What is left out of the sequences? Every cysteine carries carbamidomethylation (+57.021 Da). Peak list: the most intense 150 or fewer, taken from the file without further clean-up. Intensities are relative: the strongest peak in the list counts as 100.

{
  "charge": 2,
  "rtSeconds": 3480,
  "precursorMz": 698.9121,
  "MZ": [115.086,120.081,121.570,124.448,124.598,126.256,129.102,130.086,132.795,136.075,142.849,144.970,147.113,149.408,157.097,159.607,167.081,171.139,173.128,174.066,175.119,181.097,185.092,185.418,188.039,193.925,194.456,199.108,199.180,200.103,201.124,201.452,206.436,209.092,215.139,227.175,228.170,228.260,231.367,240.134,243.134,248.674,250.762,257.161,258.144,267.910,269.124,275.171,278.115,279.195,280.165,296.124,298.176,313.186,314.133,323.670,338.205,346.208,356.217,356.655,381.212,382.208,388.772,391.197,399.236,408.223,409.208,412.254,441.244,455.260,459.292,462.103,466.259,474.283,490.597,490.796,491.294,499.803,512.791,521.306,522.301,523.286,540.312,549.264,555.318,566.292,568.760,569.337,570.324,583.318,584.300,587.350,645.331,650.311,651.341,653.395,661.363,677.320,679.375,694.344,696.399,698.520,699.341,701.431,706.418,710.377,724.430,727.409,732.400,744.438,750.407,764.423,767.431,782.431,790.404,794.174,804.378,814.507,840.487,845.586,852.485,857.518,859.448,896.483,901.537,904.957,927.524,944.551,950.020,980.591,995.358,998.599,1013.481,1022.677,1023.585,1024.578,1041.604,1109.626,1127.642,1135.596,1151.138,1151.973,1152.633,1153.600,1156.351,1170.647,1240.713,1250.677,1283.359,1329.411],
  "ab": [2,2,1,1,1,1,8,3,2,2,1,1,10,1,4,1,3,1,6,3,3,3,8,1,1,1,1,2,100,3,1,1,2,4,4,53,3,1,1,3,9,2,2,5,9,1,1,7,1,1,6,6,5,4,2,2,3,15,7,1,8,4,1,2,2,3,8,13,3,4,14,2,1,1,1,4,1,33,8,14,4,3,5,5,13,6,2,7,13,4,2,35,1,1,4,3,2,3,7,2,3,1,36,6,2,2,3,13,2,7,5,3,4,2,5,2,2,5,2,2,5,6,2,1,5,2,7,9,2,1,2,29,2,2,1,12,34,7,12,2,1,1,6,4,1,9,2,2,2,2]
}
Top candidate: IIEPSLR(cit)QLAQK 99%
Error: +0.8 ppm | Matched intensity: 56% | Bond coverage: 10 of 11 | Protein's organism: Homo sapiens | Neutral mass: 1395.810 Da | Residues the ladder does not order: none
What each peak is:
a2 199.180
b2 227.175
y5 587.350
y9 1041.604
y3 346.208
y9(2+) 521.306
y4 459.292
y6-NH3 727.409
y5-NH3 570.324
y9-NH3 1024.578
y1 147.113
int(IE) 243.134
y8 944.551
y10 1170.647
y2-NH3 258.144
y9-NH3(2+) 512.791
y1-H2O 129.102
int(PS) 185.092
y6 744.438
y2 275.171
b3 356.217
y8-NH3 927.524
int(EPS-H2O) 296.124
int(SL-CO) 173.128
y10-H2O 1152.633
int(PSL-H2O) 280.165
y7 857.518
y2-H2O 257.161
int(PSL) 298.176
int(PSLR(cit)) 455.260
int(PS-CO) 157.097
int(IE-CO) 215.139
int(QLA) 313.186
int(PSLR(cit)Q) 583.318
y1-NH3 130.086
int(QLAQ) 441.244
b3-H2O 338.205
int(AQ) 200.103
int(PS-H2O) 167.081
int(PSLR(cit)QL) 696.399
int(EPS) 314.133
int(LR(cit)Q) 399.236
y7-NH3 840.487
y9-H2O 1023.585
int(SL) 201.124

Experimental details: Sample origin: Homo sapiens. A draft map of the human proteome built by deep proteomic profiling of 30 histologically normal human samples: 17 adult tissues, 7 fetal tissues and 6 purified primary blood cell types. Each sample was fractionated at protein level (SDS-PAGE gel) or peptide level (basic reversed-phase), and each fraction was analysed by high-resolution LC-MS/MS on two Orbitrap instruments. Experimental condition: clinical group: histologically normal; time: adult; material: retina; extract: basic reversed-phase peptide fractionation; method: basic reversed-phase fractionation, LTQ Orbitrap Elite; fraction: 20. Fragmentation type: HCD.